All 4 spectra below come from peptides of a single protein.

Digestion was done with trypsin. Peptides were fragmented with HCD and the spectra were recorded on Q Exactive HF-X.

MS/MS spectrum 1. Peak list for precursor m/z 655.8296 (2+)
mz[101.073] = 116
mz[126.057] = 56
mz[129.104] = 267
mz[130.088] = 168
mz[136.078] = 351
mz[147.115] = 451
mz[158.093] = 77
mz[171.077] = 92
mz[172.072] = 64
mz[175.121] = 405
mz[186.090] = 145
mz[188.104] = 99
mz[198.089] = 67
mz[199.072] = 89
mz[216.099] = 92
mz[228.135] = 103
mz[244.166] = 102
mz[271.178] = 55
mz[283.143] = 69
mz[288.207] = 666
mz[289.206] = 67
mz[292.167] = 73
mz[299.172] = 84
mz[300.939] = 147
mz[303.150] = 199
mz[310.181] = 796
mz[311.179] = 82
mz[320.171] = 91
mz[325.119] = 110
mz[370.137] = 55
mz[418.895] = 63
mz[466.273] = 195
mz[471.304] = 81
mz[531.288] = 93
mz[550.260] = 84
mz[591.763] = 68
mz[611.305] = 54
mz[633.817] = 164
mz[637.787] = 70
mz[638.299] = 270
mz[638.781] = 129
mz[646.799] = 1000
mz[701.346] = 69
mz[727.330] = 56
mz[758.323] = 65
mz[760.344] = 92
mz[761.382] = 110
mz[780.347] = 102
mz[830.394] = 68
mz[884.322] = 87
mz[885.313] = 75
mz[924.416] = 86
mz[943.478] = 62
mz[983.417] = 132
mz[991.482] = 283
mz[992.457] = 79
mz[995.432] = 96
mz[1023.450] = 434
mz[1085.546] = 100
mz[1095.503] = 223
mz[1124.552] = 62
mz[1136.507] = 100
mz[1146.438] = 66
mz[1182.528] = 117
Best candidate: YRTETENELR
Probability: 99%
Other possibilities: none close
Peak labels: immonium Y = 136.08 | y1-NH3 = 158.09 | y1 = 175.12 | y2-NH3 = 271.18 | y2 = 288.21 | b2-NH3 = 303.15 | b2 = 320.17 | y4 = 531.29 | b4 = 550.26 | y6 = 761.38 | b6 = 780.35 | y8 = 991.48 | b8 = 1023.45 | b9 = 1136.51

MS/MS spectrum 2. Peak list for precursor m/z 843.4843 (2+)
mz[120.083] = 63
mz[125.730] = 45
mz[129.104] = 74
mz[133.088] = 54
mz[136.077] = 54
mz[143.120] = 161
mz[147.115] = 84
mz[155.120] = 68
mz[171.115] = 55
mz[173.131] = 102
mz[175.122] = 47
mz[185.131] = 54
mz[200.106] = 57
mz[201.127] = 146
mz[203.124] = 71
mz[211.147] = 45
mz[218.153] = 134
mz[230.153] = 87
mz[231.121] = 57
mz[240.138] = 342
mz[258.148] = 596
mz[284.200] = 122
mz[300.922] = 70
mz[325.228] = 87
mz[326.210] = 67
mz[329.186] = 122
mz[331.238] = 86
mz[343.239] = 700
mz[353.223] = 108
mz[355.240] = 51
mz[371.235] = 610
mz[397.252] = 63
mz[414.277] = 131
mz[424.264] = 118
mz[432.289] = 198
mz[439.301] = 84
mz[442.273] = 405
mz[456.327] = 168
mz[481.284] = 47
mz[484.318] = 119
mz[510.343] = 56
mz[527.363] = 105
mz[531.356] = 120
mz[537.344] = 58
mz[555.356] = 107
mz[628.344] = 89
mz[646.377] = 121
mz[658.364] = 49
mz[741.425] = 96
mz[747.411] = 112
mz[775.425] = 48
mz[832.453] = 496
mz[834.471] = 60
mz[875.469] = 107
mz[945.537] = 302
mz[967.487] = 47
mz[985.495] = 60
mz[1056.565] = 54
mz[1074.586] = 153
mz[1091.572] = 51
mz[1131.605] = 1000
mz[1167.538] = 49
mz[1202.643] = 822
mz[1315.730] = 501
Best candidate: LSGILAGELGEDVTLAK
Probability: 99%
Other possibilities: none close
Peak labels: y1-H2O = 129.10 | int GI-CO = 143.12 | y1 = 147.12 | int GI = 171.12 | a2 = 173.13 | int LA = 185.13 | b2 = 201.13 | y2 = 218.15 | a3 = 230.15 | b3-H2O = 240.14 | b3 = 258.15 | int GIL = 284.20 | y3 = 331.24 | a4 = 343.24 | b4-H2O = 353.22 | int GILA = 355.24 | b4 = 371.24 | y4-H2O = 414.28 | y4 = 432.29 | a5 = 456.33 | b5 = 484.32 | a6 = 527.36 | y5 = 531.36 | b6-H2O = 537.34 | b6 = 555.36 | y6 = 646.38 | y13++ = 658.36 | b8 = 741.43 | y7 = 775.43 | y8 = 832.45 | p-H2O++ = 834.47 | y9 = 945.54 | y10-H2O = 1056.57 | y10 = 1074.59 | y11 = 1131.61 | y12 = 1202.64 | y13 = 1315.73

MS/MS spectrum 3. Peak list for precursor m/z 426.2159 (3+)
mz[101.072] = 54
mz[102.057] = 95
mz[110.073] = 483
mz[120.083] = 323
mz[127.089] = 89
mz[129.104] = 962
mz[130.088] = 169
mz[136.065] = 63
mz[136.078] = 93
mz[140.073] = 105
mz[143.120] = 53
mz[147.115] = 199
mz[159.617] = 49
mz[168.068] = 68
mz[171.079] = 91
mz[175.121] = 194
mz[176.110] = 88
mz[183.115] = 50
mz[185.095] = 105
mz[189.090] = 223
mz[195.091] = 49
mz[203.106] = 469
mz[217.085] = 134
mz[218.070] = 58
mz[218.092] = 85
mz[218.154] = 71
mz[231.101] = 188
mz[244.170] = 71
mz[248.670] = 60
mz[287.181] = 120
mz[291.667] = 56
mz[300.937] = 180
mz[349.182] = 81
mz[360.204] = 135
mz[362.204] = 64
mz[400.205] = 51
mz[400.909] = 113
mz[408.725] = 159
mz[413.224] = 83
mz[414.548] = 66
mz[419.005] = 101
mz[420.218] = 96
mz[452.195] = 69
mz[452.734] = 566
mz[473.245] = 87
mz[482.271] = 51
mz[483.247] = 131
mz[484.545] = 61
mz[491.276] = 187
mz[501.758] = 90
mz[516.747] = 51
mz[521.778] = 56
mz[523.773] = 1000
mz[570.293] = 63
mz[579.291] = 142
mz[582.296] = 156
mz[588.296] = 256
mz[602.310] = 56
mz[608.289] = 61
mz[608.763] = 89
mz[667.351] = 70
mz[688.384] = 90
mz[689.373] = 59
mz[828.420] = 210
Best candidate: TETENELRER
Probability: 99%
Other possibilities: none close
Peak labels: immonium E = 102.06 | y1 = 175.12 | a2 = 203.11 | b2 = 231.10 | y4++ = 287.18 | y6++ = 408.73 | y7++ = 473.25 | y8++ = 523.77 | y9-H2O++ = 579.29 | y9++ = 588.30

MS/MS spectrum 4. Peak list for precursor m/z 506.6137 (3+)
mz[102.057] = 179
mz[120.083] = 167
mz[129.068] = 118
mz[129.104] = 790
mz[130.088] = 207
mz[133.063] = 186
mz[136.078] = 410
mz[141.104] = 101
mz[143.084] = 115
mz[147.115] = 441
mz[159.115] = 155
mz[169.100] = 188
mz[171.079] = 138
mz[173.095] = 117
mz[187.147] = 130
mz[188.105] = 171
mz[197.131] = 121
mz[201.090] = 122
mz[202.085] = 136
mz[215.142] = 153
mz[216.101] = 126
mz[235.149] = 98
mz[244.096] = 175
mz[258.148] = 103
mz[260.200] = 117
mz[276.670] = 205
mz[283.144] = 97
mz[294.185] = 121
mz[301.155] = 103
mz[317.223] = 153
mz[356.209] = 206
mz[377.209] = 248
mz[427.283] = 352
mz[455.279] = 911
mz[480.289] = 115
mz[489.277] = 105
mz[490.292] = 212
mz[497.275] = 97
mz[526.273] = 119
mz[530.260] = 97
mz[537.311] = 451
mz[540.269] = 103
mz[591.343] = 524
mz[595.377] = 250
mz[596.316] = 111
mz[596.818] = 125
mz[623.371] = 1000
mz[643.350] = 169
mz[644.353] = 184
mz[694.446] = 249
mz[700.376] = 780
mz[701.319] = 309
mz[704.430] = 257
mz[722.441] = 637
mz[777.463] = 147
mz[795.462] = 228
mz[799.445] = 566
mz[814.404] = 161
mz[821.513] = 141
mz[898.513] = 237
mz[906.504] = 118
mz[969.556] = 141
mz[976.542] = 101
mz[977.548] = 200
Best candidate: DQAKEEILTLTEK
Probability: 99%
Other possibilities: none close
Peak labels: immonium E = 102.06 | y1-H2O = 129.10 | y1-NH3 = 130.09 | y1 = 147.12 | a2 = 216.10 | b2 = 244.10 | y2-H2O = 258.15 | y3 = 377.21 | y4 = 490.29 | y5 = 591.34 | b6 = 701.32 | y6 = 704.43 | b7 = 814.40

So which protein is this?
Ribonuclease Y (rny, A0A1D2LR56, Brochothrix thermosphacta).

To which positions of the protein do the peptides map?
YRTETENELR (69-78), TETENELRER (71-80), DQAKEEILTLTEK (153-165), LSGILAGELGEDVTLAK (346-362).

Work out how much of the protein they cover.
Sequence coverage is 8% (42 of 520 residues).